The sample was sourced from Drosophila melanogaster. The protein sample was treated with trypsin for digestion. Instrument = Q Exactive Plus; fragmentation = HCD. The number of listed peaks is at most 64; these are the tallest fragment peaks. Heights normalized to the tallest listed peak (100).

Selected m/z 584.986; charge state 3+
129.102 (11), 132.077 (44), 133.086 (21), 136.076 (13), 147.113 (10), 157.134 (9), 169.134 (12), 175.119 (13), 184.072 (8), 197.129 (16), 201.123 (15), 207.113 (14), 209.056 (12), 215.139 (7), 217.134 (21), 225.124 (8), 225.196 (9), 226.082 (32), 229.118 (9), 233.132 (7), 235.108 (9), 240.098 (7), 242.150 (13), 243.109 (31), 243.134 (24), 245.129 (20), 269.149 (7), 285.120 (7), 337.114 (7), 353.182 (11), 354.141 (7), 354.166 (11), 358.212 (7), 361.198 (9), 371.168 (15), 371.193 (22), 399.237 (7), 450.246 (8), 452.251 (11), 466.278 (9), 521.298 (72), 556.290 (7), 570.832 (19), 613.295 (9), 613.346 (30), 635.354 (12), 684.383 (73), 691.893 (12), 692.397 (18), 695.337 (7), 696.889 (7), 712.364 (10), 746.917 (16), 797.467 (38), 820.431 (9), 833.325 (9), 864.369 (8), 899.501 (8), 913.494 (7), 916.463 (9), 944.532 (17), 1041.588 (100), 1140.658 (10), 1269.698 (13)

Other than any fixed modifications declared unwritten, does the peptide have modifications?
No, there is none to report.

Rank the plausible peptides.
  NQQLEVPFIAFYRK	0.99

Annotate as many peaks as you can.
129.102 = y1-H2O, 136.076 = immonium Y, 147.113 = y1, 169.134 = int. VP-CO, 197.129 = int. VP, 201.123 = int. EV-CO, 215.139 = int. LE-CO, 217.134 = int. PF-CO, 225.124 = int. LE-H2O, 226.082 = b2-NH3, 229.118 = int. EV, 242.150 = int. QL, 243.109 = b2, 243.134 = int. LE, 245.129 = int. PF, 353.182 = int. QLE-H2O, 354.141 = b3-NH3, 358.212 = int. PFI, 371.168 = b3, 371.193 = int. QLE, 399.237 = y6++, 466.278 = y3, 521.298 = y8++, 570.832 = y9++, 613.295 = b5, 613.346 = y4, 635.354 = y10++, 684.383 = y5, 691.893 = y11++, 692.397 = y11++ 13C, 695.337 = b6-NH3, 712.364 = b6, 746.917 = y12-H2O++, 797.467 = y6, 944.532 = y7, 1041.588 = y8, 1140.658 = y9, 1269.698 = y10

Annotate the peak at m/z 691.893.
You are looking at y11++ at m/z 691.893, which corresponds to the last 11 residues (LEVPFIAFYRK), charge 2+.

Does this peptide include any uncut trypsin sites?
Missed after R13; count 1.